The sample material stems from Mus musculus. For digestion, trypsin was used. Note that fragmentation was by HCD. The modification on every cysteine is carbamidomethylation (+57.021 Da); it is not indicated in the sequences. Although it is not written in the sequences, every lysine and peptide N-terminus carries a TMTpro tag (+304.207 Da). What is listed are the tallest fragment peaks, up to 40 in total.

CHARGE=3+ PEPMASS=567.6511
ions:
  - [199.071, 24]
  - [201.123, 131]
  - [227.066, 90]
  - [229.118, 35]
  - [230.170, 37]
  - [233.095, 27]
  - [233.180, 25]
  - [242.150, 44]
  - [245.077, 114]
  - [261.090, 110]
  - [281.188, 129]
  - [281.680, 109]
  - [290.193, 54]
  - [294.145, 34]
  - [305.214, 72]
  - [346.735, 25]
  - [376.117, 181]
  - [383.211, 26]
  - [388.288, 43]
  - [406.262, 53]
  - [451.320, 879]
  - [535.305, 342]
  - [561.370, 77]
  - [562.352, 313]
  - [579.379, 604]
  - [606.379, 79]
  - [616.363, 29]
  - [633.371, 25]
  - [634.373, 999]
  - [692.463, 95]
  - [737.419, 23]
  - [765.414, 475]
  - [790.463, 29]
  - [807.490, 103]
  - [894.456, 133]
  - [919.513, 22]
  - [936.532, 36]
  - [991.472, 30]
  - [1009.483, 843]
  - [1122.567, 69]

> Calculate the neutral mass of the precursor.
1699.931 Da, i.e. (m/z − 1.00728) × 3.

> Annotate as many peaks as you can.
| m/z | ion |
|---|---|
| 451.32 | y1 |
| 579.38 | y2 |
| 290.19 | y2²⁺ |
| 692.46 | y3 |
| 346.74 | y3²⁺ |
| 807.49 | y4 |
| 936.53 | y5 |
| 406.26 | b1 |
| 535.31 | b2 |
| 634.37 | b3 |
| 765.41 | b4 |
| 894.46 | b5 |
| 1009.48 | b6 |
| 1122.57 | b7 |
| 561.37 | y2-H2O |
| 562.35 | y2-NH3 |
| 281.68 | y2-NH3²⁺ |
| 790.46 | y4-NH3 |
| 919.51 | y5-NH3 |
| 616.36 | b3-H2O |
| 991.47 | b6-H2O |
| 606.38 | a3 |
| 737.42 | a4 |
| 201.12 | internal EV-CO |
| 227.07 | internal ED-H2O |
| 229.12 | internal EV |
| 233.10 | internal ME-CO |
| 242.15 | internal LQ |
| 245.08 | internal ED |
| 261.09 | internal ME |
| 376.12 | internal MED |
| 305.21 | intact tag |

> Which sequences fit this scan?
TEVMEDLQK [0.99]

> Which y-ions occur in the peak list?
y1, y2, y3, y4 and y5.